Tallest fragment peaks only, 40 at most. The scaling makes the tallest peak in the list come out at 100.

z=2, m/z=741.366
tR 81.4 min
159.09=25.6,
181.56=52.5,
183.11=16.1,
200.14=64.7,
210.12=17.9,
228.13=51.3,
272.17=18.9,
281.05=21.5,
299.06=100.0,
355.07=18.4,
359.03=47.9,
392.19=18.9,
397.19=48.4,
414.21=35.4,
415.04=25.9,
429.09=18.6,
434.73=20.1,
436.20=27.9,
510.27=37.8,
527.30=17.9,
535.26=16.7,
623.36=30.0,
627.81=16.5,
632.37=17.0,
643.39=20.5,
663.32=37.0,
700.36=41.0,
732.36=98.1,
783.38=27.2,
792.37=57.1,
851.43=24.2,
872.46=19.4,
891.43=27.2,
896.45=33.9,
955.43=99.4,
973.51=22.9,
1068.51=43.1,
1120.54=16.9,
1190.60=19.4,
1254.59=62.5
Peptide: QVWLYEQVNM(+15.99)R (99%)
PTMs: oxidation on M10 | Chemical formula: C66H100N18O19S | Matched intensity: 57% | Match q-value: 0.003 | Organism: Mus musculus | Observed mass: 1480.717 Da | Peptide ends: one end was not made by the enzyme
Peak assignments:
159.09 → imm. W
200.14 → a2
210.12 → b2-H2O
228.13 → b2
397.19 → b3-NH3
414.21 → b3
436.20 → y3
510.27 → b4-NH3
527.30 → b4
535.26 → y4
627.81 → y9++
663.32 → y5
732.36 → precursor-H2O++
792.37 → y6
891.43 → y7-CH4SO
955.43 → y7
1068.51 → y8
1190.60 → y9-CH4SO
1254.59 → y9

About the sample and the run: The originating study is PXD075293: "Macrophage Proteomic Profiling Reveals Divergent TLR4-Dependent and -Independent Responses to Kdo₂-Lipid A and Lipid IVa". Organism: Mus musculus. Sample details: strain: immortalized bone-marrow-derived macrophages (iBMDM); material: cells; genotype: wild type; treatment: Pam3CSK4 priming then transfected Kdo2-lipid A (double stimulation); time: 6 h priming then 24 h transfection. enzyme=trypsin. Instrument and fragmentation method: LTQ Orbitrap Elite, HCD.